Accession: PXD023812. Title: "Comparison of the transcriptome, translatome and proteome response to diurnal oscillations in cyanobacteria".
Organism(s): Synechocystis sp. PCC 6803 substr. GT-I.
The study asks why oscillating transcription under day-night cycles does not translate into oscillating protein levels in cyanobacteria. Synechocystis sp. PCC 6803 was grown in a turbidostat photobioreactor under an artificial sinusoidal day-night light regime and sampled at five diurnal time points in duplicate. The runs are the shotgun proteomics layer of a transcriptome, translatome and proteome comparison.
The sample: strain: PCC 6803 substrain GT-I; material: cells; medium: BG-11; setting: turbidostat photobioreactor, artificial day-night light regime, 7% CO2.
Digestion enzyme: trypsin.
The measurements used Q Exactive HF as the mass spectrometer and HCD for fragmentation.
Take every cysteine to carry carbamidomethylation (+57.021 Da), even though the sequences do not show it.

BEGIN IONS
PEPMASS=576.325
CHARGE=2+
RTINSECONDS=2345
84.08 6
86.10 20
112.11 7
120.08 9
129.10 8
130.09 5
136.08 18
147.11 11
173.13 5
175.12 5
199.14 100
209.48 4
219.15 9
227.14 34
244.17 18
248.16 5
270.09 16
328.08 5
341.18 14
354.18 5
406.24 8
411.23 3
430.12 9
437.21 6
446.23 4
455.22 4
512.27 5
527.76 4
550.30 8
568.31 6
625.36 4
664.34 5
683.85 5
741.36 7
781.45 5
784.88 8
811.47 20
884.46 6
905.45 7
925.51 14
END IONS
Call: (+26)-SINPAANTIPK
Conf.: 35%
Runners-up: n/a
Peak annotations:
- a(2), 199.14
- b(2), 227.14
- y(8), 811.47
- imm(L/I), 86.10
- y(2), 244.17
- y(9), 925.51
- b(3), 341.18
- y(1), 147.11
- y(8)++, 406.24
- y(1)-H2O, 129.10
- imm(K-NH3), 84.08
- int PAANTI, 568.31
- int NPAA, 354.18
- y(1)-NH3, 130.09
- int PAANT, 455.22